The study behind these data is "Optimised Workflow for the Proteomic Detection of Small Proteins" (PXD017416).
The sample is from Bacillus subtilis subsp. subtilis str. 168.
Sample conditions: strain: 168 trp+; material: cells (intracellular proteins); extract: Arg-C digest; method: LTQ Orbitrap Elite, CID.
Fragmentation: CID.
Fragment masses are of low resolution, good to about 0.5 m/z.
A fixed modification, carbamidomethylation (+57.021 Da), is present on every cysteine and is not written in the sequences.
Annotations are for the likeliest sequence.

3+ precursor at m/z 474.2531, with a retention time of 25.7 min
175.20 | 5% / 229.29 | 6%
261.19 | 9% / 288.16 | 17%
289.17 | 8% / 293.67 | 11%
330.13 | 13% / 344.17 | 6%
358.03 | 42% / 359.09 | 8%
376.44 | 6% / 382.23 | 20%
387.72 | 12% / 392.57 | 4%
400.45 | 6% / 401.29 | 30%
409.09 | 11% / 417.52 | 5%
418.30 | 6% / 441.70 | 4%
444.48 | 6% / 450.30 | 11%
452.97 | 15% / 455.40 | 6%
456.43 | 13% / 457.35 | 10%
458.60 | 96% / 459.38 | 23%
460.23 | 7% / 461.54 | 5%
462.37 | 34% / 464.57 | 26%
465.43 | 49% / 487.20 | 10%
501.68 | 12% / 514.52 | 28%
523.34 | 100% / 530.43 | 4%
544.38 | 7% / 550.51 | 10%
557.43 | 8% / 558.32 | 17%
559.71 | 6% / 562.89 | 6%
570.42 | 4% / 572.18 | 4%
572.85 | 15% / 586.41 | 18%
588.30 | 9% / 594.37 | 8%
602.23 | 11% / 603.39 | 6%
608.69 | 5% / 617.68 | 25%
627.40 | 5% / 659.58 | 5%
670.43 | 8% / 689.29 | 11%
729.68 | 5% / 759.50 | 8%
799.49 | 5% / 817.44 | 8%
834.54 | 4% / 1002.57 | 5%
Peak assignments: y1 +R at 175.20 | y2 +I at 288.16 | y3 +I at 401.29 | y5 +QG at 586.41 | y5++ at 293.67 | y6++ +K at 358.03 | y9++ +EDS at 523.34 | y10++ +V at 572.85 | b7++ at 418.30 | y9-H2O++ at 514.52 | b4-H2O at 487.20 | b5-H2O at 602.23 | b6-H2O at 689.29 | b7-H2O at 817.44 | b9-H2O at 1002.57 | b10-H2O++ at 558.32 | y8++ or y4 at 458.60
Assignment: EFVEDSKQGIIR (confident)
Chemical formula: C62H101N17O21; Mass error: +1.2 ppm; Explained intensity: 47%; Bonds covered: 7 of 11; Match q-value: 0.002; Organism: Bacillus subtilis; Observed mass: 1419.737 Da; Order not fixed by the main ion series: E1-F2, E4-S6, Q8-G9